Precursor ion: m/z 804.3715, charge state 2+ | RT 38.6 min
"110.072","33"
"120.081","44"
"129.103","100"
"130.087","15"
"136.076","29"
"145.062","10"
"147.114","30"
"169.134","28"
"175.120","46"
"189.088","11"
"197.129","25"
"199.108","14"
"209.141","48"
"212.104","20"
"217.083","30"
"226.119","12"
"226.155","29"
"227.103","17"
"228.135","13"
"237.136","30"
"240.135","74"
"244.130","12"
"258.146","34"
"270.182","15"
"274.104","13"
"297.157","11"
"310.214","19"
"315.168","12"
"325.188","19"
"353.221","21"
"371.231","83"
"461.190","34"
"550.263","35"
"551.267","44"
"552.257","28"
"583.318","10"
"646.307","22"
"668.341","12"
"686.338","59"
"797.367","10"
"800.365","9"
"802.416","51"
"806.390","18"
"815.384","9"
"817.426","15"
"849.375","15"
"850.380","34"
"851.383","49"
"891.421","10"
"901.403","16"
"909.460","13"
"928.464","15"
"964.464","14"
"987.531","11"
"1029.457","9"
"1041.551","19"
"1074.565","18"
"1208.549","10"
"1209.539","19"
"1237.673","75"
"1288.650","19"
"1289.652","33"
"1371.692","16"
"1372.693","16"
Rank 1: SGEEMSGISFHLGEK
Confidence: 90%
Error: -0.8 ppm
Backbone bonds with an ion: 7 of 14
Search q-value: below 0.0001
Stretches of unproven order: S1-G2, E4-M5, G7-I8, S9-F10, H11-E14
Annotated peaks: 147.11 is y(1), 583.32 is y(5), 817.43 is y(7), 987.53 is y(9), 1074.57 is y(10), 145.06 is b(2), 274.10 is b(3), 129.10 is y(1)-18, 130.09 is y(1)-17, 258.15 is y(2)-18, 315.17 is y(3)-18, 110.07 is imm. H, 120.08 is imm. F
Probable co-eluting peptide: EKIPVLLEPKPEES [z=2] - 371.23 is b(3), 461.19 is y(4), 686.34 is y(6), 815.38 is y(7), 928.46 is y(8), 1041.55 is y(9), 1237.67 is y(11)

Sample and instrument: The proteins were cleaved with trypsin. Fragmentation technique: HCD.